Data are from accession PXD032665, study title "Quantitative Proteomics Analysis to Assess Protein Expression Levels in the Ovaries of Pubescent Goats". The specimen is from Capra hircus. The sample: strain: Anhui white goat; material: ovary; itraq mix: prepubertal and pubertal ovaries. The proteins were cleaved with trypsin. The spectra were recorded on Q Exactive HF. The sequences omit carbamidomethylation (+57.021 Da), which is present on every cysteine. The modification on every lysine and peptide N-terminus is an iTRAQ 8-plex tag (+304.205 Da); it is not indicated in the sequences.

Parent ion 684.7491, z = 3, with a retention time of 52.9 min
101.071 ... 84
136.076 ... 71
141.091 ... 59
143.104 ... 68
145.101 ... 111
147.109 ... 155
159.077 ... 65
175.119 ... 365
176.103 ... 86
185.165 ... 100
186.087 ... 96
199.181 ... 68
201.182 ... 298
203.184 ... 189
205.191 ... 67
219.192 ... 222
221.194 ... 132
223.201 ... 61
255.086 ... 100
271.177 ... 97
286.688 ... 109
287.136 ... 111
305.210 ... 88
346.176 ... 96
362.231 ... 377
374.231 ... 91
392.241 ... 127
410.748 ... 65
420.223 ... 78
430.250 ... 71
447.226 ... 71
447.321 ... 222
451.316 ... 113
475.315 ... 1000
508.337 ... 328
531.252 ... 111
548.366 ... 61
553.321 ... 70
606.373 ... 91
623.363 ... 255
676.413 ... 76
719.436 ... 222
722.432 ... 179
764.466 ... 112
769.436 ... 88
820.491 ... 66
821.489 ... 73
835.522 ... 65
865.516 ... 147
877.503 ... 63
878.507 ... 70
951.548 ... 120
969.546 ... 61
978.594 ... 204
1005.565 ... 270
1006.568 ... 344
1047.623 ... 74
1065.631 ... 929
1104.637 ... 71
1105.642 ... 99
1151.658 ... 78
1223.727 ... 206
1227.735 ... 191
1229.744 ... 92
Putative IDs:
  GIPFTGQVLLVDGK, 99%
Modifications: only the fixed ones | Chemical formula: C81[13C]14H158N22[15N]2O25 | Calculated mass: 2051.2240 Da | Precursor mass error: +0.7 ppm | Bond coverage: 12 of 13 | Order not fixed by the main ion series: P3-F4
Peak labels:
b2	475.315
b1	362.231
y2	508.337
b7	1005.565
y3	623.363
a2	447.321
b4	719.436
y4	722.432
y1	451.316
int. TGQ	287.136
int. PFTGQ	531.252
int. PFT	346.176
cleaved tag	305.210
imm. Q	101.071
b8	1104.637
b6+i	878.507
b5	820.491
y5	835.522
b6	877.503